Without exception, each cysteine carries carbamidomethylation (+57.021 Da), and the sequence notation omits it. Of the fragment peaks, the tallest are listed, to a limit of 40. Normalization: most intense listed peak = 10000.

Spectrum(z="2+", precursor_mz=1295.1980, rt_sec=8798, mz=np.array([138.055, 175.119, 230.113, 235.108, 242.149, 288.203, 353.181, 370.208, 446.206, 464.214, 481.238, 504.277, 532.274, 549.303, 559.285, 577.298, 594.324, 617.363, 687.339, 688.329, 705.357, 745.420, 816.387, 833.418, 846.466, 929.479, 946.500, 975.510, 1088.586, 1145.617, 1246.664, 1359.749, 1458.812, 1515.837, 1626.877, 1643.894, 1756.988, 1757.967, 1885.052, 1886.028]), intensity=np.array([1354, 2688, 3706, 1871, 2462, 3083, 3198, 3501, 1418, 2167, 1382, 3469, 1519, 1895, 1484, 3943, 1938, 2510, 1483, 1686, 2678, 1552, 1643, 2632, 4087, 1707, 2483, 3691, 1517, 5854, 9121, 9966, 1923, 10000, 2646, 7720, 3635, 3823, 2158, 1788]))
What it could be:
#1 YATQLQQIQGVITGLETQLSELR [99%]
Calculated monoisotopic mass: 2588.3810 Da | Error: +0.2 ppm | Bond coverage: 19 of 22 | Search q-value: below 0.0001 | Protein's organism: Mus musculus | Measured neutral mass: 2588.381 Da | Order taken from the database: Y1-A2, T3-Q4, S20-E21
Ions assigned: y1 at 175.119, y2 at 288.203, y4 at 504.277, y5 at 617.363, y6 at 745.420, y7 at 846.466, y8 at 975.510, y9 at 1088.586, y10 at 1145.617, y11 at 1246.664, y12 at 1359.749, y13 at 1458.812, y14 at 1515.837, y15 at 1643.894, y16 at 1756.988, y17 at 1885.052, b2 at 235.108, b4 at 464.214, b5 at 577.298, b6 at 705.357, b7 at 833.418, b8 at 946.500, y15-NH3 at 1626.877, b4-H2O at 446.206, b5-H2O at 559.285, b6-NH3 at 688.329, b7-NH3 at 816.387, b8-NH3 at 929.479, a5 at 549.303, TQ internal at 230.113, QL internal at 242.149, QLQ internal at 370.208

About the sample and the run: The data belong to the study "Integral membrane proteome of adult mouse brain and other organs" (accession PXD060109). The sample is from Mus musculus. Sample details: genotype: wild type; material: bladder; extract: integral membrane fraction (carbonate-extracted); time: adult. The proteins underwent trypsin digestion.